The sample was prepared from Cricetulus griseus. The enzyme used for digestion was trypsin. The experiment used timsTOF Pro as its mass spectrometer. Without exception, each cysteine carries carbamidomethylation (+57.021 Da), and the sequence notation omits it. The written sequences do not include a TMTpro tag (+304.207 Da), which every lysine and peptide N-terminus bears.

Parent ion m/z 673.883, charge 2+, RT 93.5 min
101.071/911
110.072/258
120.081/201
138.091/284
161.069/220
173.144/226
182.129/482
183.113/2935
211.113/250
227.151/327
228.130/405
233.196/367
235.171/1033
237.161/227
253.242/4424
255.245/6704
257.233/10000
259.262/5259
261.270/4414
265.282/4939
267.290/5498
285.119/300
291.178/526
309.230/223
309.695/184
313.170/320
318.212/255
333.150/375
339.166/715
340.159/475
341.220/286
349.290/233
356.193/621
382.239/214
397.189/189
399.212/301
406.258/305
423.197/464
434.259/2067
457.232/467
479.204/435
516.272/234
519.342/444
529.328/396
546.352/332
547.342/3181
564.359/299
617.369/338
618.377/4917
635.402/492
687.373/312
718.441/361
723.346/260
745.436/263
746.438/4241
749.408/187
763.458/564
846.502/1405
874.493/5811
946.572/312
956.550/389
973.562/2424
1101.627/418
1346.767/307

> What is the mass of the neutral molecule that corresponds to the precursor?
Multiplying (m/z − 1.00728) by 2 gives a neutral mass of 1345.751 Da.

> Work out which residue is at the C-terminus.
It is valine (V).

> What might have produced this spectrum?
ELAQQVQQV - 0.99

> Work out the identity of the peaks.
101.071,Q immonium
356.193,y3-H2O
406.258,a1
434.259,b1
519.342,a2
529.328,b2-H2O
547.342,b2
618.377,b3
718.441,a4
746.438,b4
846.502,a5
874.493,b5
956.550,b6-NH3
973.562,b6
1101.627,b7
1346.767,precursor

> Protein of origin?
RNA helicase (Ddx17, G3IJD1), residues 176 to 184 (not unique: other genes encoding it, 1).